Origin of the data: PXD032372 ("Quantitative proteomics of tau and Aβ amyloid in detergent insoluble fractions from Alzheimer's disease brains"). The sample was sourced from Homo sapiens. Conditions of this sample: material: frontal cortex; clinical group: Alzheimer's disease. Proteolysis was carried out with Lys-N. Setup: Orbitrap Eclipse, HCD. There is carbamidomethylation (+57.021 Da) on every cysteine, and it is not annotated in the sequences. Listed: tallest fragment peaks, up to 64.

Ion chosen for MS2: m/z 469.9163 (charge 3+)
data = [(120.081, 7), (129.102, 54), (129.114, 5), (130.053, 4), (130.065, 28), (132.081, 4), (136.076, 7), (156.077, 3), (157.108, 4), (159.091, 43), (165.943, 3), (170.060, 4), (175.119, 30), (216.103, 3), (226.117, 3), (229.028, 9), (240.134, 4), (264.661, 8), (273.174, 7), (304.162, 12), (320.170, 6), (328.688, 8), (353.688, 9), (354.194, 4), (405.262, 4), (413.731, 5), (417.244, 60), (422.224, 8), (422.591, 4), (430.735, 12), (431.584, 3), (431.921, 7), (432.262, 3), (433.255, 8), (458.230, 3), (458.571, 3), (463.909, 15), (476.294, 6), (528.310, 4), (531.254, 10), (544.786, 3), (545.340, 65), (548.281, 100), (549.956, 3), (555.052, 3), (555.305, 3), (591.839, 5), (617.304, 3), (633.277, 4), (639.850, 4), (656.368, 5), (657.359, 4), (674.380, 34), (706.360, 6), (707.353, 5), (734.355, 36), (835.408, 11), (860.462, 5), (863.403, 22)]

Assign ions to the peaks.
a1 129.11 | imm. Y 136.08 | y1-H2O 157.11 | imm. W 159.09 | y1 175.12 | y4-NH3++ 264.66 | y4++ 273.17 | y2 304.16 | b2 320.17 | y5-H2O++ 328.69 | a3 405.26 | y3 417.24 | y6-NH3++ 422.22 | y6++ 430.74 | b3 433.26 | precursor-H2O+++ 463.91 | y4-NH3 528.31 | b4-NH3 531.25 | y8++ 544.79 | y4 545.34 | b4 548.28 | y5-H2O 656.37 | y5-NH3 657.36 | y5 674.38 | b5 734.36 | a6 835.41 | y6 860.46 | b6 863.40

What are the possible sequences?
RYIDWEKLER (0.99)

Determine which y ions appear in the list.
y1, y2, y3, y4, y5, y6 and y8.

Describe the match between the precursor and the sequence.
The calculated m/z comes out at 469.9175, for an error of -2.5 ppm.